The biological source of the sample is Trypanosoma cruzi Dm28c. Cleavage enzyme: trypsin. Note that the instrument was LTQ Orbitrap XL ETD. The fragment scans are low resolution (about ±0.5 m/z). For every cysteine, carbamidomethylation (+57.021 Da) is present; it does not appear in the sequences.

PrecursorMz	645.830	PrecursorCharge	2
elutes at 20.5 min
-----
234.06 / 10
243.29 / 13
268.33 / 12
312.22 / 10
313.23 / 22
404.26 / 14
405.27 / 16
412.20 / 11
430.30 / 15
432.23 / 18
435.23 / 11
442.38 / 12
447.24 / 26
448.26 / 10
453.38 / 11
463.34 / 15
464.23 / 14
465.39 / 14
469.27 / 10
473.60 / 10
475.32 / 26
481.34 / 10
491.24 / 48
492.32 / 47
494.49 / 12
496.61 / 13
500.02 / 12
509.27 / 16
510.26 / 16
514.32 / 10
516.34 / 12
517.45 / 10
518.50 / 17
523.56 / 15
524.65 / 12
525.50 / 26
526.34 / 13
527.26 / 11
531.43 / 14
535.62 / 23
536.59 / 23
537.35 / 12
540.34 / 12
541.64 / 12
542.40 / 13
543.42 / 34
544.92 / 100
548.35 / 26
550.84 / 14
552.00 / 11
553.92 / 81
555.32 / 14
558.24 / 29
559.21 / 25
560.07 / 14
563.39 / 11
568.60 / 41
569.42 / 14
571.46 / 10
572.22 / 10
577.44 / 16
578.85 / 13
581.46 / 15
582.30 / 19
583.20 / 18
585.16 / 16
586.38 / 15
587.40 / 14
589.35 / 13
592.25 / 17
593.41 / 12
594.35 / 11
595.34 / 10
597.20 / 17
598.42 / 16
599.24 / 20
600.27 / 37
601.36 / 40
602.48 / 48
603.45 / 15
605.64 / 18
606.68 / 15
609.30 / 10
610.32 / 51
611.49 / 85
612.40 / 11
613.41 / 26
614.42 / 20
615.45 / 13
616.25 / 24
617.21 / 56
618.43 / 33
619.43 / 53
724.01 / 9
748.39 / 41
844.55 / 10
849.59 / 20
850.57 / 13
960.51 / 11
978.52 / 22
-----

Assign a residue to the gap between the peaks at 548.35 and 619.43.
The interval measures 71.08 and matches alanine (A), residue mass 71.04.

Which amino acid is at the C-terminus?
K, that is, lysine.

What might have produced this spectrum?
AIQETEATQTAK (very high)

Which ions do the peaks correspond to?
b3 (313.23), y4-17 (430.30), y4 (447.24), y4 iso1 (448.26), b5 (543.42), y5 (548.35), y10^2 (553.92), y11^2 (610.32), y6 (619.43), y7 (748.39), y9-18 (960.51), y9 (978.52)

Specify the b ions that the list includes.
b3 and b5.